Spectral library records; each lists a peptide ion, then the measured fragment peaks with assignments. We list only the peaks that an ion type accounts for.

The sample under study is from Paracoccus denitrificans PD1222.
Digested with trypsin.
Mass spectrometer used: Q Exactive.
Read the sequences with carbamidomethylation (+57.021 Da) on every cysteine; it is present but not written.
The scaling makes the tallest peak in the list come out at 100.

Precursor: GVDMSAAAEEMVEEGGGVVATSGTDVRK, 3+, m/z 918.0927
201.087 6 internal AE
219.080 16 internal MS
247.074 8 internal DM
259.092 6 internal EE
272.125 100 b3
316.097 5 internal DMS-H2O
330.129 6 internal AEE
334.108 5 internal DMS
343.162 6 internal AAAE
390.132 5 internal EEM
402.285 35 y3
490.198 15 b5
561.235 5 b6
762.407 14 y7
781.391 16 y16(2+)
830.933 15 y17(2+)
863.451 26 y8
896.450 18 y18(2+)
934.496 41 y9
960.970 23 y19(2+)
1025.490 23 y20(2+)
1033.557 36 y10
1061.013 38 y21(2+)
1096.533 40 y22(2+)
1132.063 21 y23(2+)
1175.570 34 y24(2+)
1189.645 6 y12
1246.673 16 y13
1298.611 14 y26(2+)
1303.704 42 y14
1432.732 22 y15
1561.788 45 y16
1660.847 19 y17
Assignment confidence: 0.90

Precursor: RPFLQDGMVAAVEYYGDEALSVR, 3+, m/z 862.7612
185.129 6 internal AL
201.123 5 internal LS
229.119 11 internal VE
242.150 8 internal LQ
254.161 5 b2
265.118 7 internal EY-CO
274.188 7 y2
293.114 5 internal EY
300.156 3 internal AVE
336.119 2 internal YGD
361.220 32 y3
371.193 5 internal AAVE
407.715 4 b7(2+)
473.235 13 b8(2+)
474.305 13 y4
522.770 42 b9(2+)
545.343 16 y5
558.288 60 b10(2+)
593.806 41 b11(2+)
642.374 5 b5
643.341 12 b12(2+)
656.377 5 y6-H2O
674.385 25 y6
707.863 8 b13(2+)
757.403 9 b6
789.410 21 y7
814.423 13 b7
846.432 100 y8
945.463 47 b8
1009.496 67 y9
1016.530 5 a9
1044.533 27 b9
1115.565 21 b10
1158.608 8 a11
1172.559 59 y10
1186.604 46 b11
1283.592 9 y11-H2O
1285.673 13 b12
1301.604 48 y11
1400.660 16 y12
1414.717 18 b13
1471.706 8 y13
1542.740 5 y14
Assignment confidence: 0.99

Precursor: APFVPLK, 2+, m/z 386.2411
70.066 100 imm. P
72.082 7 imm. V
84.081 12 imm. K-NH3
86.097 64 imm. L/I
101.108 1 imm. K
120.081 31 imm. F
129.103 20 y1-H2O
130.086 13 y1-NH3
141.102 41 a2
147.113 38 y1
169.097 19 b2
183.149 6 internal PL-CO
197.128 4 internal VP
211.144 10 internal PL
217.133 15 internal PF-CO
245.128 17 internal PF
260.198 5 y2
316.165 4 b3
339.239 3 y3-H2O
344.197 15 internal PFV
350.723 55 y6(2+)
357.250 63 y3
441.247 5 internal PFVP
456.317 14 y4
554.332 2 internal PFVPL
603.387 18 y5
700.441 5 y6
Assignment confidence: 0.99